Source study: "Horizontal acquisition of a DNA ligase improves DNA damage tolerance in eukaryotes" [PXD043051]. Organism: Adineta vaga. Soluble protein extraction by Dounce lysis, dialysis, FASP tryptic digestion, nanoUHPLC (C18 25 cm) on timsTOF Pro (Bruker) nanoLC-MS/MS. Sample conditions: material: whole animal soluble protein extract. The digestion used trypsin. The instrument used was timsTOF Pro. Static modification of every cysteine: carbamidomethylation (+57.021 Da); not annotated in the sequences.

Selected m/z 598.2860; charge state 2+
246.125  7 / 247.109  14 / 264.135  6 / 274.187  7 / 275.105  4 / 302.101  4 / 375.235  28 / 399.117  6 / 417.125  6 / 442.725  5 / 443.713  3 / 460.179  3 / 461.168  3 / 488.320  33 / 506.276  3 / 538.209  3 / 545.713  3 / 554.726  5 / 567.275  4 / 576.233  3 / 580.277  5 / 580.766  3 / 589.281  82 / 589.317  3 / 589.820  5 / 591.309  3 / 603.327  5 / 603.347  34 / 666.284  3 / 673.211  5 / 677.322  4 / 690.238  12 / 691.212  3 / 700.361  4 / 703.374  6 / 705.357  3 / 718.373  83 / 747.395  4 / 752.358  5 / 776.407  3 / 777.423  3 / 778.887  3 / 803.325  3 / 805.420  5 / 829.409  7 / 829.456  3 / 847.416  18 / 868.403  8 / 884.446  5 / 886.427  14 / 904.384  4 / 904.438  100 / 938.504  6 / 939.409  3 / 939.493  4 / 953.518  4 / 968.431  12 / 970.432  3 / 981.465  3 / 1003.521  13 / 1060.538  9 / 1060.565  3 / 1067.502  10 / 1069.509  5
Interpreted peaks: 274.187 is y2+ +VR; 375.235 is y3+ +T; 488.320 is y4+ +I; 603.347 is y5+ +D; 718.373 is y6+ +D; 847.416 is y7+ +E; 904.438 is y8+ +G; 1067.502 is y9+ +Y; 700.361 is y6-H2O+; 829.409 is y7-H2O+; 886.427 is y8-H2O+; 443.713 is y8-H2O++; 275.105 is b2-NH3+; 460.179 is b4-H2O+; 461.168 is b4-NH3+; 690.238 is b6-H2O+; 803.325 is b7-H2O+; 264.135 is a2+; 589.281 is parent-H2O++; 302.101 is internal GED; 417.125 is internal GEDD
ID: QYGEDDITVR
Confidence in the match: very strong
Elemental formula: C50H78N14O20; Precursor mass error: +4.8 ppm; Matched intensity: 69%; Backbone bonds with an ion: 8 of 9; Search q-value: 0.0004; Neutral mass: 1194.557 Da; Order not fixed by the main ion series: V9-R10